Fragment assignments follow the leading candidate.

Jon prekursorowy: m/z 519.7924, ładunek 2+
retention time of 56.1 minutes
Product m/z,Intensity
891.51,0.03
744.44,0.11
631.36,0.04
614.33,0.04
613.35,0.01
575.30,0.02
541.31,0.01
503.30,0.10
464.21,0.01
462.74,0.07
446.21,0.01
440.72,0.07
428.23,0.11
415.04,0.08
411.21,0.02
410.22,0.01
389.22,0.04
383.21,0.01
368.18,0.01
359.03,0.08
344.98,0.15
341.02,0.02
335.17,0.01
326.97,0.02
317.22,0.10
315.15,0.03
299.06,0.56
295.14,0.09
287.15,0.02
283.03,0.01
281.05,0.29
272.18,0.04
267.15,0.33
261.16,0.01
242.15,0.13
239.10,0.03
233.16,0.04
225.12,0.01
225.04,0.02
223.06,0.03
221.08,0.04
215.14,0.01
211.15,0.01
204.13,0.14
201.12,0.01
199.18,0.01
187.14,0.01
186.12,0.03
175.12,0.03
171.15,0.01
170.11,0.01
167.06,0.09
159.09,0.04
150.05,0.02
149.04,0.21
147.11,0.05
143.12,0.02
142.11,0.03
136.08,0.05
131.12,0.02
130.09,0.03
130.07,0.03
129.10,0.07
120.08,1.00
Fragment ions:
y1: 147.11
y2: 204.13
y3: 317.22
y4: 503.30
y5: 631.36
y6: 744.44
y7: 891.51
b2: 295.14
y1-H2O: 129.10
y1-NH3: 130.09
y2-H2O: 186.12
y5-NH3: 614.33
a2: 267.15
int(FL-CO): 233.16
int(LQ): 242.15
int(FL): 261.16
int(QW-CO): 287.15
int(QW): 315.15
int(FLQ): 389.22
int(LQW): 428.23
int(LQWI): 541.31
int(FLQW): 575.30
F immonium: 120.08
W immonium: 159.09
Proposed sequence: FFLQWIGK (confidence 99%)
Mods: none
Molecular formula: C54H75N11O10
Calculated monoisotopic mass: 1037.5698 Da
Share of listed intensity explained: 54%
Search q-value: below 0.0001
Protein: Cytochrome P450 4B1 (Cyp4b1, Q64462)
Location: 117-124
Protein's organism: Mus musculus
Measured neutral mass: 1037.570 Da
Specificity: one end was not made by the enzyme
Order not fixed by the main ion series: none

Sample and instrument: Organism of origin: Mus musculus. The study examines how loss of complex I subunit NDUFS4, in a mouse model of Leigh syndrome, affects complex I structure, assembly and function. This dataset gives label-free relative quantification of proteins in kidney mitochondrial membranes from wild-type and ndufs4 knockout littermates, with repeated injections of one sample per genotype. Experimental condition: material: kidney mitochondrial membranes; genotype: wild type; health: healthy; time: age 4-5 weeks. Protease for the digest: trypsin. Fragmentation: HCD; instrument: Q Exactive HF.